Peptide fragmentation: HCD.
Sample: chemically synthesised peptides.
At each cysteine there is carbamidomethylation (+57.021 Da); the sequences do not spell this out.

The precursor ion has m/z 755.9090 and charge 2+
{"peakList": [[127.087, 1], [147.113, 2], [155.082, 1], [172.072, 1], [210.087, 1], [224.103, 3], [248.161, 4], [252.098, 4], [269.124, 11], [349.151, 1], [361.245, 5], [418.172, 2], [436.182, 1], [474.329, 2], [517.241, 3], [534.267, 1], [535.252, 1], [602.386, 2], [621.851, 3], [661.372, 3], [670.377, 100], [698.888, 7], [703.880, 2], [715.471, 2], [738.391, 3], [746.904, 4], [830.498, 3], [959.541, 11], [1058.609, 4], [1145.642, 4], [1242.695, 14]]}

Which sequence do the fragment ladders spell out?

A neutral mass of 1509.803 Da follows from the precursor at m/z 755.9090 with charge 2+.

y ladder from the C-terminus, baseline water + proton = 19.018:
y1 147.113: +128.095 = K
y2 248.161: +101.048 = T
y3 361.245: +113.084 = L/I
y4 474.329: +113.084 = L/I
y5 602.386: +128.057 = Q
y6 715.471: +113.085 = L/I
y7 830.498: +115.027 = D
y8 959.541: +129.043 = E
y9 1058.609: +99.068 = V
y10 1145.642: +87.033 = S
y11 1242.695: +97.053 = P
Subtracting the last y ion from MH+: 268.12 = possibly H + M (order not shown)

Beginning at a proton (1.007), read the b ions from the N-terminus:
b2 172.072: +171.065 = possibly G + N (order not shown)
b3 269.124: +97.052 = P

Together the steps give <171.065>PPSVEDLQLLTK, with each open stretch written as its mass. Any L could be I.

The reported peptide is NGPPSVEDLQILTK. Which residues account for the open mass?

171.065 Da is NG, whose residues add up to 171.064.
The peptide's calculated mass is 1509.804 Da.

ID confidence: near certain
Interpreted peaks: internal GP-28 at 127.087, y1 at 147.113, internal GP at 155.082, b2 at 172.072, y2 at 248.161, b3-17 at 252.098, b3 at 269.124, b4-17 at 349.151, y3 at 361.245, b5-17 at 436.182, y4 at 474.329, b6-18 at 534.267, b6-17 at 535.252, y5 at 602.386, y11^2+ at 621.851, y12-18^2+ at 661.372, y12^2+ at 670.377, y13^2+ at 698.888, y6 at 715.471, p-18^2+ at 746.904, y7 at 830.498, y8 at 959.541, y9 at 1058.609, y10 at 1145.642, y11 at 1242.695